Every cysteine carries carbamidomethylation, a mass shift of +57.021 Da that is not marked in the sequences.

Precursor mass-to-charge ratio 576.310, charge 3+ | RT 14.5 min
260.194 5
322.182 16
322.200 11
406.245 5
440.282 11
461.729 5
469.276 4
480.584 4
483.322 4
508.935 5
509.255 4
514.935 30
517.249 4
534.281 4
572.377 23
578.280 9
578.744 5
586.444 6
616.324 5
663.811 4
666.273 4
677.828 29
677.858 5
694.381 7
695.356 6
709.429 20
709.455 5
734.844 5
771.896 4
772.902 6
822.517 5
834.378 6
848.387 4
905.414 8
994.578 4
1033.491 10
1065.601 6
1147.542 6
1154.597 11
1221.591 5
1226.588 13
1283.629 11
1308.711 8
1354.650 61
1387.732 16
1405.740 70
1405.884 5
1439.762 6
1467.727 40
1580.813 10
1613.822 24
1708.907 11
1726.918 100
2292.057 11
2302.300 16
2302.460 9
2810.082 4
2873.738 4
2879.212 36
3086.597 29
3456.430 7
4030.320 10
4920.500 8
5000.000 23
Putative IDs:
* IAHPNEADGLHAQLLK - 99%
Modified residues: none
Matched intensity: 60%
Backbone bonds with an ion: 14 of 15
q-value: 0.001
Precursor neutral mass: 1725.908 Da
Peptide ends: one end was not made by the enzyme
Labelled peaks:
260.194 5 y2
322.182 16 b3
322.200 11 unknown
406.245 5 unknown
440.282 11 unknown
461.729 5 unknown
469.276 4 unknown
480.584 4 unknown
483.322 4 unknown
508.935 5 unknown
509.255 4 unknown
514.935 30 y14(3+)
517.249 4 unknown
534.281 4 unknown
572.377 23 y5
578.280 9 b11(2+)
578.744 5 unknown
586.444 6 unknown
616.324 5 unknown
663.811 4 unknown
666.273 4 unknown
677.828 29 b13(2+)
677.858 5 unknown
694.381 7 y13-18(2+)
695.356 6 unknown
709.429 20 y6
709.455 5 unknown
734.844 5 unknown
771.896 4 y14(2+)
772.902 6 unknown
822.517 5 y7
834.378 6 unknown
848.387 4 b8
905.414 8 b9
994.578 4 y9
1033.491 10 unknown
1065.601 6 y10
1147.542 6 unknown
1154.597 11 unknown
1221.591 5 unknown
1226.588 13 b12
1283.629 11 unknown
1308.711 8 y12
1354.650 61 b13
1387.732 16 y13-18
1405.740 70 y13
1405.884 5 unknown
1439.762 6 unknown
1467.727 40 b14
1580.813 10 b15
1613.822 24 y15
1708.907 11 unknown
1726.918 100 p
2292.057 11 unknown
2302.300 16 unknown
2302.460 9 unknown
2810.082 4 unknown
2873.738 4 unknown
2879.212 36 unknown
3086.597 29 unknown
3456.430 7 unknown
4030.320 10 unknown
4920.500 8 unknown
5000.000 23 unknown

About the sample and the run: The biological material was derived from Oryza sativa. The study seeks protein interactors of DNR1, a rice factor regulating nitrogen use efficiency. DNR1-Flag was immunoprecipitated from transgenic rice lines and co-purified proteins were identified by mass spectrometry. Recorded for this sample: strain: Zhonghua 11; genotype: pAct::DNR1-Flag transgenic; treatment: anti-Flag co-immunoprecipitation of DNR1-Flag; extract: anti-Flag immunoprecipitate, gel band. Peptides were generated by digestion with trypsin. For these measurements the instrument was autoflex and fragmentation was done by CID.